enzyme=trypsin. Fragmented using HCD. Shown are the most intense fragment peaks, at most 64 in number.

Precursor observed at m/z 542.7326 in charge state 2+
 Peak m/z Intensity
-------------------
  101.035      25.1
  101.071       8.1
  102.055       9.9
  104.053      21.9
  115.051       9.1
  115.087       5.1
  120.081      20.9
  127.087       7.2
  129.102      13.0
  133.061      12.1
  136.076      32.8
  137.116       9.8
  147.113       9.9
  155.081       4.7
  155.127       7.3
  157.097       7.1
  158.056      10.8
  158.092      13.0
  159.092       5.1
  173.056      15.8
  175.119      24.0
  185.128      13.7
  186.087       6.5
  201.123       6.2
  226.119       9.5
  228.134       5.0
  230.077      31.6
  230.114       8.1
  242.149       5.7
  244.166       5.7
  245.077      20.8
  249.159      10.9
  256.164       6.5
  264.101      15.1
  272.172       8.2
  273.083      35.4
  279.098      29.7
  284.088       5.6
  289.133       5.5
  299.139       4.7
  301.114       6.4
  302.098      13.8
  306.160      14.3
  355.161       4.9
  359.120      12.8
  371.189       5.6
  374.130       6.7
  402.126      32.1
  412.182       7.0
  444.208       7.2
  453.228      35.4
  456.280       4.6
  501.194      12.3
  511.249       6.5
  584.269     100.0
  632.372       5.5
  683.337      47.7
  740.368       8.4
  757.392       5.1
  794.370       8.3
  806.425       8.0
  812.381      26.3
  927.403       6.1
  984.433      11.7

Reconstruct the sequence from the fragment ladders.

The precursor's neutral mass is 1083.451 Da, given m/z 542.7326 and charge 2+.

y series, read from the C-terminus, beginning at water plus a proton (19.018):
y1 175.119: +156.101 = R
y2 306.160: +131.041 = M
y3 453.228: +147.068 = F
y4 584.269: +131.041 = M
y5 683.337: +99.068 = V
y6 812.381: +129.044 = E
y7 927.403: +115.022 = D
y8 984.433: +57.030 = G
Last y ion to whole peptide (MH+): 100.02 = G with the terminal +43.01

b series, read from the N-terminus, beginning at a proton (1.007):
b1 101.035: +100.028 = G with the terminal +43.01
b2 158.056: +57.021 = G
b3 273.083: +115.027 = D
b4 402.126: +129.043 = E
b5 501.194: +99.068 = V

(+43.01)-GGDEVMFMR matches; calculated mass 1083.448 Da.

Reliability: 99%
Peak identities:
101.035,b1
102.055,immonium E
104.053,immonium M
120.081,immonium F
158.056,b2
158.092,y1-NH3
173.056,int GD
175.119,y1
245.077,int DE
273.083,b3
284.088,int GDE-H2O
289.133,y2-NH3
302.098,int GDE
306.160,y2
374.130,a4
402.126,b4
453.228,y3
501.194,b5
584.269,y4
683.337,y5
794.370,y6-H2O
812.381,y6
927.403,y7
984.433,y8